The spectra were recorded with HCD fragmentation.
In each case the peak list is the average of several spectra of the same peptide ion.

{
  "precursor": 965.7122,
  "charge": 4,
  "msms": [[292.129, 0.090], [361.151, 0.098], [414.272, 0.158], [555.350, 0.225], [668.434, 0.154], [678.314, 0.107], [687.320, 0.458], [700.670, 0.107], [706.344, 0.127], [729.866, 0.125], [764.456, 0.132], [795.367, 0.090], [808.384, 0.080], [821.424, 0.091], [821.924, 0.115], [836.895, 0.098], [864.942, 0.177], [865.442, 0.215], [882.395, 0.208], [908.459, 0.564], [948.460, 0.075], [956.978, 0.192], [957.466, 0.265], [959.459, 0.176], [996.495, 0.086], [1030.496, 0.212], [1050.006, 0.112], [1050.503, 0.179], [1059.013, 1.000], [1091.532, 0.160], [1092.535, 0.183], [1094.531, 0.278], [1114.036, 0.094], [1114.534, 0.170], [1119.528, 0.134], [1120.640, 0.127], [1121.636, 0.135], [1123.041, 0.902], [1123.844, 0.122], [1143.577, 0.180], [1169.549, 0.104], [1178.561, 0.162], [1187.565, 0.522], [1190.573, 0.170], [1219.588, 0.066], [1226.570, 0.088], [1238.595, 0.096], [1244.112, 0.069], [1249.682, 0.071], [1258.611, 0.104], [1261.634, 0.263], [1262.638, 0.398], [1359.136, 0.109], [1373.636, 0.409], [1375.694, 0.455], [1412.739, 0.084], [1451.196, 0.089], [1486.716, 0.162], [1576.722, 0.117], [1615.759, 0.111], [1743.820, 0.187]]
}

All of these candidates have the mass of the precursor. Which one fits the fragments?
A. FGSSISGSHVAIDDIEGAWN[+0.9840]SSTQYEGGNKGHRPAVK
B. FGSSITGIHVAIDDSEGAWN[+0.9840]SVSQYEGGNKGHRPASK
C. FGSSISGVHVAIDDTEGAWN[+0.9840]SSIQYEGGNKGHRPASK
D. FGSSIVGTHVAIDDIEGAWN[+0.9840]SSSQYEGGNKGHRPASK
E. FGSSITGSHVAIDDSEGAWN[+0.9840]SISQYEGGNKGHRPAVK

A

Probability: 99%
Peak annotations: b3 (292.13) | b4-H2O (361.15) | y4 (414.27) | b14-H2O++ (678.31) | b14++ (687.32) | y19+++ (706.34) | y7 (764.46) | b16++ (808.38) | y15++ (821.42) | y15++ isotope (821.92) | b17++ (836.90) | y16++ (864.94) | y16++ isotope (865.44) | y17++ (908.46) | y18-NH3++ (957.47) | b10 (959.46) | b11 (1030.50) | y19-H2O++ (1050.01) | y19-NH3++ (1050.50) | y19++ (1059.01) | y20++ (1094.53) | y21-H2O++ (1114.04) | y21-NH3++ (1114.53) | y11 (1120.64) | y11 isotope (1121.64) | y21++ (1123.04) | b12 (1143.58) | y22-H2O++ (1178.56) | y22++ (1187.57) | y23++ (1244.11) | y12 (1249.68) | b13 (1258.61) | y25++ (1359.14) | b14 (1373.64) | y13 (1412.74) | y27++ (1451.20) | b15 (1486.72) | b16 (1615.76) | b18 (1743.82)